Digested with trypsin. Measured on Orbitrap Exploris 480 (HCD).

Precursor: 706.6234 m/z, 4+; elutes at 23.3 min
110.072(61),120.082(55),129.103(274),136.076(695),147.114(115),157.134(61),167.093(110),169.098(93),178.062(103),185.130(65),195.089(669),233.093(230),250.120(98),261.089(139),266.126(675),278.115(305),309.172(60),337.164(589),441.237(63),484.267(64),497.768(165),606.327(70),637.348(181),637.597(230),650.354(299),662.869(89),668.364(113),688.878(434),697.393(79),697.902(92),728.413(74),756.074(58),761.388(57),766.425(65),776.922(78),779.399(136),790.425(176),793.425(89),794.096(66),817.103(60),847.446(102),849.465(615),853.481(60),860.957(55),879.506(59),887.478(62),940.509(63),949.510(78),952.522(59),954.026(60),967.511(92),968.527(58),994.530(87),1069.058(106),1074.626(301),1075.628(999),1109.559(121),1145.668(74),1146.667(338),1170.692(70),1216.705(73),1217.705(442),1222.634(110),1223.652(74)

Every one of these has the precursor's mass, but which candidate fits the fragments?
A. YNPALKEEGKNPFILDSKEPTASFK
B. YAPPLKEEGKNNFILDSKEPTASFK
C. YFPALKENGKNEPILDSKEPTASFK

Result: A, YNPALKEEGKNPFILDSKEPTASFK. Matched fragment ions of the b and y series: 16 for A, 10 for B and 10 for C.

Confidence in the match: 99%
Peak assignments: Imm-F 120.08, y_1-H2O 129.10, Imm-Y 136.08, y_1 147.11, a_2 250.12, b_2-NH3 261.09, b_2 278.12, y_9++ 497.77, y_23++++ 637.35, y_23++++ 13C 637.60, y_6 650.35, y_12++ 668.36, y_7-H2O 761.39, y_7 779.40, y_14++ 790.43, y_21+++ 793.43, y_22+++ 817.10, y_15++ 847.45, y_23+++ 849.47, y_24+++ 887.48, y_9 994.53, y_19++ 1069.06, y_10 1109.56, y_11 1222.63
Likely interfering peptide: GHAAPVLYAALAEK, 2+, precursor 705.89. Ions: b_2 195.09, b_3 266.13, b_4 337.16, y_10 1074.63, y_11 1145.67, y_12 1216.71